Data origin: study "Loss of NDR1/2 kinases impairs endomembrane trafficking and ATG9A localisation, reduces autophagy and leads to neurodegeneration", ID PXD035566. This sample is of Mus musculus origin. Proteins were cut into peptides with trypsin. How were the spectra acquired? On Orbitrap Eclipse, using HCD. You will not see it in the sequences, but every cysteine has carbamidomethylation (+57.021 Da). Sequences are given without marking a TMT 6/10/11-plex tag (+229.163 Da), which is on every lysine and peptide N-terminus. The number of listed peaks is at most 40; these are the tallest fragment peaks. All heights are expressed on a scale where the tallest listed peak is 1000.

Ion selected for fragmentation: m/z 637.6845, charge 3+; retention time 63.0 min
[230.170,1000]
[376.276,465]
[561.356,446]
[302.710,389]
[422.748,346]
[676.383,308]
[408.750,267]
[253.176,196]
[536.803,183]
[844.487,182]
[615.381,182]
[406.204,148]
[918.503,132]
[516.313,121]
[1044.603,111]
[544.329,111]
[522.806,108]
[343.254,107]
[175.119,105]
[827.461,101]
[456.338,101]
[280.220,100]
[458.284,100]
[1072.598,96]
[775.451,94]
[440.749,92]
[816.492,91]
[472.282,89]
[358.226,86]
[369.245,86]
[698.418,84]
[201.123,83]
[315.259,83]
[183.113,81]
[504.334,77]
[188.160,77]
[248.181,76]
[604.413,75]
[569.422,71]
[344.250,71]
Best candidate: RFVM(+15.99)EVEVDGQK, very likely
Modifications: oxidation on M4 | Elemental formula: C78[13C]8H141N19[15N]2O25S | Precursor error: -1.1 ppm | Share of listed intensity explained: 47% | Bond coverage: 5 of 11 | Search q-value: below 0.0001 | Measured neutral mass: 1910.032 Da
Annotation: 230.170: tag ion | 376.276: y1 | 561.356: y3 | 676.383: y4 | 844.487: b5-CH4SO | 615.381: b3-NH3 | 516.313: b2-NH3 | 544.329: y3-NH3 | 1072.598: b7-CH4SO | 775.451: y5 | 504.334: y2 | 604.413: a3